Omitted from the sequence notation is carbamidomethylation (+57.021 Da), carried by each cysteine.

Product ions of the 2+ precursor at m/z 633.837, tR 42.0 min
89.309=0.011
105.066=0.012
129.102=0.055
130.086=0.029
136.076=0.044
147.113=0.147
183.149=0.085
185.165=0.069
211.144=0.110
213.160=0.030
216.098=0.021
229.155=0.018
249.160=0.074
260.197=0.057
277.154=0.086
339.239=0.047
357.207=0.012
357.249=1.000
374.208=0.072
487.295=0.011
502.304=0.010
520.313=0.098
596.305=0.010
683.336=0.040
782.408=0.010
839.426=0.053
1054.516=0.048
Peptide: LVSQGVSSSQFK
Probability correct: 99%
Alternatives: n/a
Theoretical neutral mass: 1265.6616 Da; Cleavages seen: 6 of 11; Organism: Segatella baroniae; Neutral mass: 1265.659 Da; Peptide ends: one end was not made by the enzyme; Stretches of unproven order: L1-V2, S3-Q4, S8-F11
Matched peaks:
  129.102 y1-H2O
  130.086 y1-NH3
  147.113 y1
  185.165 a2
  213.160 b2
  277.154 y2-NH3
  596.305 y5
  683.336 y6
  782.408 y7
  839.426 y8
  1054.516 y10

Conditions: Species: Segatella baroniae B14. The sample: strain: B14; material: cells; medium: M2-B. Peptides were generated by digestion with trypsin. Precursors were fragmented using HCD; instrument: Q Exactive HF.